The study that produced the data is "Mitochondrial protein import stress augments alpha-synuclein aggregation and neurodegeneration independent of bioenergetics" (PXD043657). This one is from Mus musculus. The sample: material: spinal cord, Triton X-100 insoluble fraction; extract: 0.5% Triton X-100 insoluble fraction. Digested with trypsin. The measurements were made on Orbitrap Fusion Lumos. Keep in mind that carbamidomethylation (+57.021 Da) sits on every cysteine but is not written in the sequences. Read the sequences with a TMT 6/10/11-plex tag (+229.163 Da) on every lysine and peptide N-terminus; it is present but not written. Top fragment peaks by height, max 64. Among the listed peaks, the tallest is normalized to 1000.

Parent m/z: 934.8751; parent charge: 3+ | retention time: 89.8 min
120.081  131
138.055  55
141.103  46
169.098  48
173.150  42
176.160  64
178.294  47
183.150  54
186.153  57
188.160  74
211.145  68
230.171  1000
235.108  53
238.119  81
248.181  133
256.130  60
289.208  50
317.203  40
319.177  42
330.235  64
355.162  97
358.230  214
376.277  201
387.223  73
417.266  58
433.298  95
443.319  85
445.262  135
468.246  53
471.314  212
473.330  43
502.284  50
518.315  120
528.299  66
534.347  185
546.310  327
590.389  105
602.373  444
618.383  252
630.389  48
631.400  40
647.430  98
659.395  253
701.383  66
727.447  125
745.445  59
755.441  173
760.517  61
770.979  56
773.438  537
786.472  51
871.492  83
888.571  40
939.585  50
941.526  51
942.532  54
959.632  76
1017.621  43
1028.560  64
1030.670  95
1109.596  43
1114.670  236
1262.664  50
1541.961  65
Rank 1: SQTLNPASFSPLATQAKPEK 0.99
Mods: only the fixed ones; Explained intensity: 57%; Bonds covered: 13 of 19; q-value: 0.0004; Source protein: Afadin (Afdn, Q9QZQ1); Position in protein: 1445-1464; Organism: Mus musculus; Measured neutral mass: 2801.603 Da
What each peak is:
* 120.081 = immonium F
* 230.171 = tag ion
* 238.119 = int PAS-18
* 256.130 = int PAS
* 289.208 = a1
* 317.203 = b1
* 376.277 = y1
* 417.266 = a2
* 445.262 = b2
* 471.314 = y4-18^2
* 518.315 = a3
* 528.299 = b3-18
* 546.310 = b3
* 602.373 = y3
* 630.389 = y7^2
* 631.400 = a4
* 659.395 = b4
* 745.445 = a5
* 770.979 = y10^2
* 773.438 = b5
* 941.526 = b7
* 942.532 = b7 iso1
* 959.632 = y4
* 1028.560 = b8
* 1030.670 = y5
* 1262.664 = b10